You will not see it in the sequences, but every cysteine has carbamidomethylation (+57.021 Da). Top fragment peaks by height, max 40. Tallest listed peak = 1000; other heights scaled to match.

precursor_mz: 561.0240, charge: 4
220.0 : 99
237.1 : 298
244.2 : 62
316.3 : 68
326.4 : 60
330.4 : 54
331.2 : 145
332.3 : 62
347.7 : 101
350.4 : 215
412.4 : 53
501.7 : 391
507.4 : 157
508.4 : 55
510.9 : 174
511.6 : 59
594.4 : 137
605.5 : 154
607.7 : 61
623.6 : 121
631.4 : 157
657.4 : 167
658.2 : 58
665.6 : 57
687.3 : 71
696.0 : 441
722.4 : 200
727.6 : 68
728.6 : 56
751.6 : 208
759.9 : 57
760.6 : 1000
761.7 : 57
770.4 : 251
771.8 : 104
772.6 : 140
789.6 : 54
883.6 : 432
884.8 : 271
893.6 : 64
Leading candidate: DAHVSIVEECVPEKVSGEEK
Probability: 90%
Elemental formula: C94H153N25O36S
Monoisotopic mass: 2240.0631 Da
Backbone bonds with an ion: 4 of 19
Protein's organism: Bos taurus
Precursor neutral mass: 2240.067 Da
Residues the ladder does not order: D1-V7, C10-V11, P12-K20
Peak annotations:
760.6  y(13) 2+
696.0  y(12) 2+
501.7  y(9) 2+
751.6  y(13)-H2O 2+
722.4  b(7)
631.4  y(11) 2+
507.4  y(13) 3+

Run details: Biological source: Bos taurus. Sample details: material: brain cortex; health: healthy; treatment: adult (7-12 years). Enzymatic digestion was performed using trypsin. Spectra were acquired by CID fragmentation; the instrument was LTQ Orbitrap. Low-resolution MS/MS; allow 0.5 m/z on fragment masses.